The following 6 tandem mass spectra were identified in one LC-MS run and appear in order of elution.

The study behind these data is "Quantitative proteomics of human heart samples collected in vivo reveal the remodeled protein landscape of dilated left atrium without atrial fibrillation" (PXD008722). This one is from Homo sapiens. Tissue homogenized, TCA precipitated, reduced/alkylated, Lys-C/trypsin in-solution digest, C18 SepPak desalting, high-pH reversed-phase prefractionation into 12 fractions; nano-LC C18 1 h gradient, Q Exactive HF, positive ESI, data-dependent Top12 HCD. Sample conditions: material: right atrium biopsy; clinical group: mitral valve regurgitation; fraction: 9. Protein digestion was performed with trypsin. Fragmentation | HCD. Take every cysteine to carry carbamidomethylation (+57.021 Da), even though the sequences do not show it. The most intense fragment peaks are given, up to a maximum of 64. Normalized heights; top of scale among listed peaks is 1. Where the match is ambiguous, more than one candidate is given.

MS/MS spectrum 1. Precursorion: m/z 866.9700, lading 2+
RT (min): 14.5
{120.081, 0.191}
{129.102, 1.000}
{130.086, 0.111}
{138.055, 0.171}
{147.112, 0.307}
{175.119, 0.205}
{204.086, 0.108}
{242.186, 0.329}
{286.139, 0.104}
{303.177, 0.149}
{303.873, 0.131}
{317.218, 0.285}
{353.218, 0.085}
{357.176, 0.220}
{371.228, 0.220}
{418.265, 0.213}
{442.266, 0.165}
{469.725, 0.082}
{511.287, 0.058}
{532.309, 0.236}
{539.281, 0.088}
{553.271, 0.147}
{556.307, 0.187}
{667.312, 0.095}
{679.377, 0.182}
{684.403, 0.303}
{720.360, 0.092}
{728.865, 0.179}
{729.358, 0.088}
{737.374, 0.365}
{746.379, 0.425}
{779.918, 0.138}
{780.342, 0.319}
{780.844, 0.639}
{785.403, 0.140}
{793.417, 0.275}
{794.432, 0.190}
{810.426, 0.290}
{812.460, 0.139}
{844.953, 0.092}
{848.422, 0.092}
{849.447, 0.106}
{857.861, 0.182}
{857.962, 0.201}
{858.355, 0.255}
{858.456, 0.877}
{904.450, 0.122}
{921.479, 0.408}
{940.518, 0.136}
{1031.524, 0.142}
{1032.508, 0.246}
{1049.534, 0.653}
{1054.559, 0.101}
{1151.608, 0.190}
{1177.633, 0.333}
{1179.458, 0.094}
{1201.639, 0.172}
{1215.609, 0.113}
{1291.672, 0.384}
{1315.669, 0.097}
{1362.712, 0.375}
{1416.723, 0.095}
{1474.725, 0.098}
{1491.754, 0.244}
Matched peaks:
| m/z | ion |
|---|---|
| 147.11 | y1 +K |
| 317.22 | y3 +GI |
| 418.27 | y4 +T |
| 532.31 | y5 +N |
| 679.38 | y6 +F |
| 793.42 | y7 +N |
| 921.48 | y8 +Q |
| 1049.53 | y9 +Q |
| 1177.63 | y10 +K |
| 1291.67 | y11 +N |
| 1362.71 | y12 +A |
| 1491.75 | y13 +E |
| 746.38 | y13²⁺ |
| 810.43 | y14²⁺ +K |
| 242.19 | b2 +LK |
| 371.23 | b3 +E |
| 442.27 | b4 +A |
| 556.31 | b5 +N |
| 684.40 | b6 +K |
| 812.46 | b7 +Q |
| 940.52 | b8 +Q |
| 1054.56 | b9 +N |
| 1201.64 | b10 +F |
| 1315.67 | b11 +N |
| 1416.72 | b12 +T |
| 737.37 | b13²⁺ +G |
| 129.10 | y1-H2O |
| 130.09 | y1-NH3 |
| 904.45 | y8-NH3 |
| 1031.52 | y9-H2O |
| 1032.51 | y9-NH3 |
| 1474.73 | y13-NH3 |
| 353.22 | b3-H2O |
| 539.28 | b5-NH3 |
| 728.87 | b13-NH3²⁺ |
| 785.40 | b14-NH3²⁺ |
| 857.96 | precursor-H2O²⁺ |
| 858.46 | precursor-NH3²⁺ |
| 120.08 | immonium F |
Putative peptide: LKEANKQQNFNTGIK, probability 99%
Theoretical neutral mass: 1731.9268 Da; Organism: Homo sapiens

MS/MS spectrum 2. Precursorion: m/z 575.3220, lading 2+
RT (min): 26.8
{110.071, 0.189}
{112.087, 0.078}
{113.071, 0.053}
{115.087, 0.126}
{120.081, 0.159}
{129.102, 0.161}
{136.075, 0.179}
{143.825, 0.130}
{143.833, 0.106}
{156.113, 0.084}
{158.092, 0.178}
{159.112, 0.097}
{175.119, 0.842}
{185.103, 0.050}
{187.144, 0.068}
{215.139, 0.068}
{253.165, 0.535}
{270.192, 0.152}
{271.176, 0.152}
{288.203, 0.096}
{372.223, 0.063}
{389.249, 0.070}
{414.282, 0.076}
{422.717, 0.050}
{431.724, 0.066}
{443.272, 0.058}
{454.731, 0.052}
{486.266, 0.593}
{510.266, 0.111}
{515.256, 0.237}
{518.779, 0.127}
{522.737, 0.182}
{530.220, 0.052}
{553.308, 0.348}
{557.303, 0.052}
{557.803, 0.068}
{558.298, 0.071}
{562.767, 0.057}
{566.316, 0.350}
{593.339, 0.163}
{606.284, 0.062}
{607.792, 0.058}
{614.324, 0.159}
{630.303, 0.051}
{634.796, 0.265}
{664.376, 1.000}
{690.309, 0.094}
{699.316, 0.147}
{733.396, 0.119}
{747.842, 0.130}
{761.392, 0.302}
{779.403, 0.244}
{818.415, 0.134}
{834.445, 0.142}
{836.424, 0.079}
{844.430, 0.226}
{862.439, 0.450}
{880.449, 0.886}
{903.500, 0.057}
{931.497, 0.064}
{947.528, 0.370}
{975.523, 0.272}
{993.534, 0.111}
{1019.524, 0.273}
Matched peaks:
| m/z | ion |
|---|---|
| 175.12 | y1 +R |
| 288.20 | y2 +L |
| 389.25 | y3 +T |
| 593.34 | y5 +GF |
| 664.38 | y6 +A |
| 779.40 | y7 +D |
| 880.45 | y8 +T |
| 518.78 | y9²⁺ +R |
| 270.19 | b2 +IR |
| 486.27 | b4 +TD |
| 557.30 | b5 +A |
| 614.32 | b6 +G |
| 761.39 | b7 +F |
| 862.44 | b8 +T |
| 431.72 | b8²⁺ |
| 975.52 | b9 +L |
| 158.09 | y1-NH3 |
| 271.18 | y2-NH3 |
| 372.22 | y3-NH3 |
| 1019.52 | y9-NH3 |
| 510.27 | y9-NH3²⁺ |
| 253.17 | b2-NH3 |
| 844.43 | b8-H2O |
| 422.72 | b8-H2O²⁺ |
| 733.40 | a7 |
| 834.45 | a8 |
| 947.53 | a9 |
| 566.32 | precursor-H2O²⁺ |
| 187.14 | TL-CO internal |
| 215.14 | TL internal |
| 112.09 | immonium R-NH3 |
| 120.08 | immonium F |
Putative peptide: IRTDAGFTLR, probability 99%
Theoretical neutral mass: 1148.6302 Da; Organism: Homo sapiens

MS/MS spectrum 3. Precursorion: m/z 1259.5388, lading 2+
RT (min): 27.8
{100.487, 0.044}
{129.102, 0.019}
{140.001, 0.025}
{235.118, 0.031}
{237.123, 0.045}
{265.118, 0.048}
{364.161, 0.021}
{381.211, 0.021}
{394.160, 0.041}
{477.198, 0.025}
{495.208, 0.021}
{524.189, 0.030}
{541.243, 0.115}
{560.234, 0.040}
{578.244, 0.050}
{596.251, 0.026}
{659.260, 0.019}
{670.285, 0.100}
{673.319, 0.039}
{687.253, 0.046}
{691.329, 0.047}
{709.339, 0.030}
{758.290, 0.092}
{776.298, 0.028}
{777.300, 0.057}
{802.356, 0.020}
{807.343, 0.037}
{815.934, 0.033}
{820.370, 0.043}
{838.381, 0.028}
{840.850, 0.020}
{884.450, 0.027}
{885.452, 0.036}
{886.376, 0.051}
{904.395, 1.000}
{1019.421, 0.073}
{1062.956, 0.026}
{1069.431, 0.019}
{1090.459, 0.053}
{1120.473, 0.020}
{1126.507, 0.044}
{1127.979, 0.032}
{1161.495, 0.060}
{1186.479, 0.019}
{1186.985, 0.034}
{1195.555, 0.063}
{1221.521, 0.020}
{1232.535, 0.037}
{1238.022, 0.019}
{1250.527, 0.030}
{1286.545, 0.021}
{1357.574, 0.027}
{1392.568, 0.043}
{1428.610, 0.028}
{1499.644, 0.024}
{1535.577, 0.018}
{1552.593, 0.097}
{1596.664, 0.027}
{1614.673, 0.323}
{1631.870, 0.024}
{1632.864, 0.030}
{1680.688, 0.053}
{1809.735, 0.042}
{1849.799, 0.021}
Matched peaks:
| m/z | ion |
|---|---|
| 381.21 | y3 +YAK |
| 541.24 | y4 +C |
| 670.29 | y5 +E |
| 807.34 | y6 +H |
| 904.40 | y7 +P |
| 1019.42 | y8 +D |
| 1090.46 | y9 +A |
| 1161.50 | y10 +A |
| 1232.54 | y11 +A |
| 1392.57 | y12 +C |
| 1552.59 | y13 +C |
| 1680.69 | y14 +K |
| 840.85 | y14²⁺ |
| 1809.74 | y15 +E |
| 1062.96 | y18²⁺ +TTL |
| 265.12 | b2 +TY |
| 394.16 | b3 +E |
| 495.21 | b4 +T |
| 596.25 | b5 +T |
| 709.34 | b6 +L |
| 838.38 | b7 +E |
| 1126.51 | b9 +KC |
| 1286.55 | b10 +C |
| 1357.57 | b11 +A |
| 1428.61 | b12 +A |
| 1499.64 | b13 +A |
| 1614.67 | b14 +D |
| 1069.43 | b18²⁺ |
| 1186.48 | b20²⁺ +YA |
| 129.10 | y1-H2O |
| 1535.58 | y13-NH3 |
| 477.20 | b4-H2O |
| 578.24 | b5-H2O |
| 691.33 | b6-H2O |
| 820.37 | b7-H2O |
| 1596.66 | b14-H2O |
| 237.12 | a2 |
| 1250.53 | precursor-H2O²⁺ |
| 235.12 | PH internal |
| 364.16 | PHE internal |
| 524.19 | PHEC internal |
| 687.25 | PHECY internal |
| 758.29 | PHECYA internal |
| 1186.99 | b20²⁺ isotope |
Putative peptide: TYETTLEKCCAAADPHECYAK, probability 99%
Theoretical neutral mass: 2517.0610 Da; Organism: Homo sapiens

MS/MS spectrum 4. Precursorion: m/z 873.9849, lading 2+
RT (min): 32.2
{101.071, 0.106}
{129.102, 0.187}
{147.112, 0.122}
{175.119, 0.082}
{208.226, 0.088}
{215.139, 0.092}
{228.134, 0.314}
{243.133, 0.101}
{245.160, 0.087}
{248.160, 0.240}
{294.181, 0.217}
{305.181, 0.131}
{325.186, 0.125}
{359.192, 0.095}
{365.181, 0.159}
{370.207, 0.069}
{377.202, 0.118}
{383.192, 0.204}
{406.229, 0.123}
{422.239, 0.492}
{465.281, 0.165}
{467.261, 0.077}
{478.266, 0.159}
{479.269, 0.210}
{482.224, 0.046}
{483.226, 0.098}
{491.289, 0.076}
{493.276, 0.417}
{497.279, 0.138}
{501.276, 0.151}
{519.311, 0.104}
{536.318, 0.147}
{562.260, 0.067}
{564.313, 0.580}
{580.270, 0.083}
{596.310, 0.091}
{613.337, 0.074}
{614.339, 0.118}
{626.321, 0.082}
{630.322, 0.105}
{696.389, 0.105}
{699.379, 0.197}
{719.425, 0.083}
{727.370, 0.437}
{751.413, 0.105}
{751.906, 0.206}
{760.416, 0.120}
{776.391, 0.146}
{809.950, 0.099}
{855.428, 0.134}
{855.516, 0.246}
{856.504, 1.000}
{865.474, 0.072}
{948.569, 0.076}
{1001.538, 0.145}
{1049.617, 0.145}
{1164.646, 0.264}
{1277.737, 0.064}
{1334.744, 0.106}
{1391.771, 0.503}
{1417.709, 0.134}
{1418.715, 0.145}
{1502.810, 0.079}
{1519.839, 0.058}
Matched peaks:
| m/z | ion |
|---|---|
| 147.11 | y1 +K |
| 248.16 | y2 +T |
| 305.18 | y3 +G |
| 406.23 | y4 +T |
| 519.31 | y5 +L |
| 719.43 | y7 +TV |
| 948.57 | y9 +TK |
| 1049.62 | y10 +T |
| 1164.65 | y11 +D |
| 1277.74 | y12 +L |
| 1334.74 | y13 +G |
| 1391.77 | y14 +G |
| 696.39 | y14²⁺ |
| 1519.84 | y15 +Q |
| 760.42 | y15²⁺ |
| 809.95 | y16²⁺ +V |
| 228.13 | b3 +GAV |
| 129.10 | y1-H2O |
| 1502.81 | y15-NH3 |
| 751.41 | y15-H2O²⁺ |
| 751.91 | y15-NH3²⁺ |
| 101.07 | a2 |
| 865.47 | precursor-NH3²⁺ |
Putative peptide: GAVQGGLDTTKTVLTGTK, probability 99%
Theoretical neutral mass: 1745.9523 Da; Organism: Homo sapiens

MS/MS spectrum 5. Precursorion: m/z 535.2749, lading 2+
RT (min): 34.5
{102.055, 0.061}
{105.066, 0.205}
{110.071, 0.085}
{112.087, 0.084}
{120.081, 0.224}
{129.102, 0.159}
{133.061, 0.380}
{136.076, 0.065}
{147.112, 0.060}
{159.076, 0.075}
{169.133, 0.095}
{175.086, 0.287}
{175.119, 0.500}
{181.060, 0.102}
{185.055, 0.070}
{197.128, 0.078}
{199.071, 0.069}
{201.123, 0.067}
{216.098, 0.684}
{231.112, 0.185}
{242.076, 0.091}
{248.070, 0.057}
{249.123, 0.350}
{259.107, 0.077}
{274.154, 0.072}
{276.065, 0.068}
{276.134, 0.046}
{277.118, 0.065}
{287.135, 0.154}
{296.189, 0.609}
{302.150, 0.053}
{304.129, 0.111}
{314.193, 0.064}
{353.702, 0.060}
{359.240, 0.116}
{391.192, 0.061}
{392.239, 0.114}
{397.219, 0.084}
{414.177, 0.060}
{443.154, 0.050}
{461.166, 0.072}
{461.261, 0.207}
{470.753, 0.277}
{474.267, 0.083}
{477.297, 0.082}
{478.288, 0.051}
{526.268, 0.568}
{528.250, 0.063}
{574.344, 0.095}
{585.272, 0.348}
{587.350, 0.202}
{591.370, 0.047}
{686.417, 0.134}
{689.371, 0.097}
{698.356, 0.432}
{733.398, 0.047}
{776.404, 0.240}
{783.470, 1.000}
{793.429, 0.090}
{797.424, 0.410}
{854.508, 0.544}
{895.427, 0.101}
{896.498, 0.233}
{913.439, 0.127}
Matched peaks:
| m/z | ion |
|---|---|
| 175.12 | y1 +R |
| 478.29 | y3 +FR |
| 591.37 | y4 +I |
| 296.19 | y4²⁺ |
| 353.70 | y5²⁺ +D |
| 793.43 | y6 +S |
| 397.22 | y6²⁺ |
| 470.75 | y7²⁺ +F |
| 277.12 | b2 +EF |
| 895.43 | b7 |
| 314.19 | y2-NH3 |
| 461.26 | y3-NH3 |
| 574.34 | y4-NH3 |
| 689.37 | y5-NH3 |
| 776.40 | y6-NH3 |
| 259.11 | b2-H2O |
| 461.17 | b4-H2O |
| 102.06 | a1 |
| 249.12 | a2 |
| 526.27 | precursor-H2O²⁺ |
| 112.09 | immonium R-NH3 |
| 120.08 | immonium F |
Putative peptide: EFSDIFRR, probability 99%
Theoretical neutral mass: 1068.5352 Da; Organism: Homo sapiens

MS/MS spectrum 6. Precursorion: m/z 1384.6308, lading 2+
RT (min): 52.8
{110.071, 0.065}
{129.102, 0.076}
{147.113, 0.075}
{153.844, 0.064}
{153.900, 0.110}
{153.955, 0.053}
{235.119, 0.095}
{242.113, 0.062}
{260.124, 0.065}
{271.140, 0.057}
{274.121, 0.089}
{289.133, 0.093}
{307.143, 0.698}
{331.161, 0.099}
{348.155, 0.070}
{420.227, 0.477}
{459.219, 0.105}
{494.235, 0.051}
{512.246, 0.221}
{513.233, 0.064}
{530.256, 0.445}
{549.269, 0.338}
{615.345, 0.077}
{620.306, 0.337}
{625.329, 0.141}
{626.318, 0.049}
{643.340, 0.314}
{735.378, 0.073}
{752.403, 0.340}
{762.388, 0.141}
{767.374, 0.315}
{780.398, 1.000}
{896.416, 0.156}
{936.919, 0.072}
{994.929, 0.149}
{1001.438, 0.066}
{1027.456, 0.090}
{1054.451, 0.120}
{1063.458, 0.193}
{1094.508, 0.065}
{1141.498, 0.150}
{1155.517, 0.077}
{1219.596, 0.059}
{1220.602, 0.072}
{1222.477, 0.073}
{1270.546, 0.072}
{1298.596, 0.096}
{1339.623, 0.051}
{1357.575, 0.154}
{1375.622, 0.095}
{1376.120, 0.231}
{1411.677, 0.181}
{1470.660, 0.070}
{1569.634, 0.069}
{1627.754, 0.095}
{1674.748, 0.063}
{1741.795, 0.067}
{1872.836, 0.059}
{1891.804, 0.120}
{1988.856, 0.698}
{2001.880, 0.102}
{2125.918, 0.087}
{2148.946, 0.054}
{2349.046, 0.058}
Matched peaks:
| m/z | ion |
|---|---|
| 147.11 | y1 +K |
| 307.14 | y2 +C |
| 420.23 | y3 +L |
| 549.27 | y4 +E |
| 620.31 | y5 +A |
| 767.37 | y6 +F |
| 896.42 | y7 +E |
| 1027.46 | y8 +M |
| 1141.50 | y9 +N |
| 1270.55 | y10 +E |
| 1357.58 | y11 +S |
| 1470.66 | y12 +L |
| 1674.75 | y14 +GF |
| 1891.80 | y16 +GC |
| 1988.86 | y17 +P |
| 994.93 | y17²⁺ |
| 2125.92 | y18 +H |
| 1063.46 | y18²⁺ |
| 1155.52 | y20²⁺ +AI |
| 260.12 | b3 +TSA |
| 331.16 | b4 +A |
| 459.22 | b5 +Q |
| 530.26 | b6 +A |
| 643.34 | b7 +I |
| 780.40 | b8 +H |
| 1094.51 | b11 +PGC |
| 1298.60 | b13 +GF |
| 1411.68 | b14 +L |
| 1627.75 | b16 +SE |
| 1741.80 | b17 +N |
| 1872.84 | b18 +M |
| 936.92 | b18²⁺ |
| 2001.88 | b19 +E |
| 1001.44 | b19²⁺ |
| 2148.95 | b20 +F |
| 129.10 | y1-H2O |
| 289.13 | y2-H2O |
| 1054.45 | y18-H2O²⁺ |
| 242.11 | b3-H2O |
| 512.25 | b6-H2O |
| 513.23 | b6-NH3 |
| 625.33 | b7-H2O |
| 626.32 | b7-NH3 |
| 762.39 | b8-H2O |
| 615.35 | a7 |
| 752.40 | a8 |
| 1375.62 | precursor-H2O²⁺ |
| 1376.12 | precursor-NH3²⁺ |
| 235.12 | HP internal |
| 271.14 | AAQ internal |
| 274.12 | LC internal |
| 348.16 | EFA internal |
| 110.07 | immonium H |
Putative peptide: TSAAQAIHPGCGFLSENMEFAELCK, probability 99%
Theoretical neutral mass: 2767.2404 Da; Organism: Homo sapiens